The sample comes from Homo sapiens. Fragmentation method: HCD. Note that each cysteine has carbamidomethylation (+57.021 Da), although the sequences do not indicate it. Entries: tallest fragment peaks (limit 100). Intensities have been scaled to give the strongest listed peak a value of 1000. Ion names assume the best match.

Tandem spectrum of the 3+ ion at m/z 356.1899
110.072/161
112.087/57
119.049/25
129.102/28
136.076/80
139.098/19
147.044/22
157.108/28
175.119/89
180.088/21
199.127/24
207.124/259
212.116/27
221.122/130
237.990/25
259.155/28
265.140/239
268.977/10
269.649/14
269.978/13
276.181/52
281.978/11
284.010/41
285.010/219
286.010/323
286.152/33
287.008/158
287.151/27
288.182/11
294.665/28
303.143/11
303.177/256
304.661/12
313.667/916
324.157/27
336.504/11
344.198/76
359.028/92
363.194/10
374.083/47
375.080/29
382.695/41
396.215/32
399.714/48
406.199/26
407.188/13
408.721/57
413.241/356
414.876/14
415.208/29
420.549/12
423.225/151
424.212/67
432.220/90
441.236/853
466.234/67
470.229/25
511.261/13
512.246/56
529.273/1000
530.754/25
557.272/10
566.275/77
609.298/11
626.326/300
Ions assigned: {"y1 +R": 175.119, "y2 +Q": 303.177, "y3 +E": 432.220, "y4 +P": 529.273, "y4++": 265.140, "y5 +P": 626.326, "y5++": 313.667, "b3 +RFH": 441.236, "b3++": 221.122, "b4++ +P": 269.649, "b6++ +PE": 382.695, "y1-H2O": 157.108, "y2-NH3": 286.152, "y4-H2O": 511.261, "y4-NH3": 512.246, "y5-NH3": 609.298, "y5-H2O++": 304.661, "b2-NH3": 287.151, "b3-H2O": 423.225, "b3-NH3": 424.212, "b3-H2O++": 212.116, "a2": 276.181, "a3": 413.241, "internal-PPE": 324.157, "imm. H": 110.072, "imm. R-NH3": 112.087}
Peptide candidates: {"RFHPPEQR": "very strong"}
PTMs: none | Matched intensity: 71% | Cleavages seen: 5 of 7 | Stretches of unproven order: R1-H3